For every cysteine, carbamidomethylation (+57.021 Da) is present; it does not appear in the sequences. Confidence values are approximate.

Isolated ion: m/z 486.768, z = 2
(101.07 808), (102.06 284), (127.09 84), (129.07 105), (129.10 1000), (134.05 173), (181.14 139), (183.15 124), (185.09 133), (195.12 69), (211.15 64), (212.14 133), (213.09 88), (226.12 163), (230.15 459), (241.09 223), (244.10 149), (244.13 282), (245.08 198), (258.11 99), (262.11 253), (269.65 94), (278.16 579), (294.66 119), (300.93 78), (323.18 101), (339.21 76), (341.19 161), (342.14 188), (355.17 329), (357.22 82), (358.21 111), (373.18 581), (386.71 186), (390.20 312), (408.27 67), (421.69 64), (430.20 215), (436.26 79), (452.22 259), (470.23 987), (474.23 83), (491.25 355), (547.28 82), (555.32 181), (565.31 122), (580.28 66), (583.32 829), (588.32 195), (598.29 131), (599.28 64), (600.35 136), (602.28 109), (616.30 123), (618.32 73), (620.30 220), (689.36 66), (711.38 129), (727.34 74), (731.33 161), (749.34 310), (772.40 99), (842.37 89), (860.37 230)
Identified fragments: 470.23 y4-NH3 | 583.32 b6 | 101.07 immonium Q | 373.18 y3-NH3 | 230.15 a3 | 390.20 y3 | 244.13 y4^2+ | 386.71 y7^2+ | 711.38 b7 | 565.31 b6-H2O | 602.28 y5 | 772.40 y7
Leading candidate: TVGIDPQSR, probability 0.90
Mods: none
Formula: C40H69N13O15
Calculated mass: 971.5036 Da
Bonds covered: 5 of 8
Precursor neutral mass: 971.521 Da
Peptide ends: one end was not made by the enzyme

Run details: Experimental condition: material: bacterial cells; medium: meat simulation medium; time: exponential growth phase. Peptides were generated by digestion with trypsin. The instrument in this experiment was Q Exactive HF-X; ions were fragmented by HCD.